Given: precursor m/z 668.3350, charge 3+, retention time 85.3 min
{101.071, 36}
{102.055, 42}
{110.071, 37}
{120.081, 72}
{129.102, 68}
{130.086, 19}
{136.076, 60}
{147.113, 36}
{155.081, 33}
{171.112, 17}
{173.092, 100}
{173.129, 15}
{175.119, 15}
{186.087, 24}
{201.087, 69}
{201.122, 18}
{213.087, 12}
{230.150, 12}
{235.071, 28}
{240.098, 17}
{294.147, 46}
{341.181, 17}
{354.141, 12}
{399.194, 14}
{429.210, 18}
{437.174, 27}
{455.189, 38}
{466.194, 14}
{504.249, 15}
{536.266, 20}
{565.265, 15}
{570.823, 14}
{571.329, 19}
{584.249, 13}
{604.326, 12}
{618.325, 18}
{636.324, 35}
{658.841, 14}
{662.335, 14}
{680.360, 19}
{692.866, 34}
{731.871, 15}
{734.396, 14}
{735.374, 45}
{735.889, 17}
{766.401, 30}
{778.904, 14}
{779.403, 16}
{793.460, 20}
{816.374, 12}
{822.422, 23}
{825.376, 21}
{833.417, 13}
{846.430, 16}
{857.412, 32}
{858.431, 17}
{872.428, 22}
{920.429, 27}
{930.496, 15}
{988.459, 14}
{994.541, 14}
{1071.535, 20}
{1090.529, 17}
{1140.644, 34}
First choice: QGANTFLTVAQHGLVGDM(ox)K
Est. probability: 99%
PTMs: oxidation on M18 | Calculated monoisotopic mass: 2001.9942 Da | Mass error: -5.5 ppm | Intensity explained: 47% | Measured neutral mass: 2001.983 Da
Labelled peaks:
F immonium	120.081
y1-H2O	129.102
y2	294.147
y7	735.374
b5-NH3	455.189
H immonium	110.071
y1	147.113
a1	101.071
y12++	636.324
y13++	692.866
y14++	766.401
b2	186.087
y8	872.428
y10	1071.535
y10++	536.266
y1-NH3	130.086
internal TV	201.122
internal VA	171.112
b3-NH3	240.098
b17-H2O++	846.430
internal TV-CO	173.129
y5	565.265
p-H2O+++	662.335
y4	466.194
b8	833.417
y2-CH4SO	230.150
b4-NH3	354.141
y12-CH4SO++	604.326

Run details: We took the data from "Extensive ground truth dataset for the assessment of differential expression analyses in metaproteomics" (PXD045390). Digested with trypsin. These are HCD spectra acquired on Orbitrap Exploris 480.